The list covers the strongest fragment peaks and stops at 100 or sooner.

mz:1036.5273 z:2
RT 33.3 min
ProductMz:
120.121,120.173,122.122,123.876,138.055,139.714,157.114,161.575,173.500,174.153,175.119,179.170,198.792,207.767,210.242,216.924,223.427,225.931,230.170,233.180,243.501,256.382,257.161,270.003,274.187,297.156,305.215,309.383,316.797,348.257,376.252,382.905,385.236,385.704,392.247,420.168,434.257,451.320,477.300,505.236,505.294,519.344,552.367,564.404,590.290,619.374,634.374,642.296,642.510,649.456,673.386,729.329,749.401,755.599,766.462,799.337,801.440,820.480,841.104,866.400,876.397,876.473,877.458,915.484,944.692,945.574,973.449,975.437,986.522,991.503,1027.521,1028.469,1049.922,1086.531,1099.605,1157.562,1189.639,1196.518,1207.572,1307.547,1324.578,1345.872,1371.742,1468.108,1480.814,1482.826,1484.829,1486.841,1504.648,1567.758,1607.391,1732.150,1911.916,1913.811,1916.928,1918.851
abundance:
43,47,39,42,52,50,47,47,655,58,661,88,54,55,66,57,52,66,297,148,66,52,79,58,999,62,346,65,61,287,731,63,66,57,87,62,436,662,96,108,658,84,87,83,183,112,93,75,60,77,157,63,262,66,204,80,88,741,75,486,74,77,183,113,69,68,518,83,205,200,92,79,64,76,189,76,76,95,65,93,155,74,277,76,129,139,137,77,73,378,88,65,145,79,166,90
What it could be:
#1 [TMTpro]-AEPAQNALPFSHSAGDR	99%
Mods: a TMTpro tag on the N-terminus; Theoretical neutral mass: 2071.0408 Da; Precursor mass error: -0.3 ppm; Bonds covered: 12 of 16; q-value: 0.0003; Residues the ladder does not order: P3-A4, S13-D16
Fragment ions: y1 at 175.119, int. PAQ at 297.156, tag ion at 305.215, a1 at 348.257, b1 at 376.252, a2 at 477.300, y5 at 505.236, b2 at 505.294, y6 at 642.296, b4 at 673.386, y7 at 729.329, b5 at 801.440, y8 at 876.397, b6 at 915.484, y9 at 973.449, b7 at 986.522, precursor-H2O++ at 1027.521, y10 at 1086.531, b8 at 1099.605, y11 at 1157.562, y15 at 1567.758
Probable second peptide in the scan: [TMTpro]-ELSDQAGSDFENSDVR/2 at m/z 1036.99, with y2 at 274.187, y5 at 590.290, b3 at 634.374, b4 at 749.401, y7 at 866.400, b5 at 877.458, y11 at 1196.518, b9 at 1207.572, y12 at 1324.578

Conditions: The biological material was derived from Rattus norvegicus. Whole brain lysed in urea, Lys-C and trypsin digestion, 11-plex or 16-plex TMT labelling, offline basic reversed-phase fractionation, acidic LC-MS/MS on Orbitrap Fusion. Conditions of this sample: material: whole brain. enzyme=trypsin. The instrument in this experiment was Orbitrap Fusion; ions were fragmented by HCD.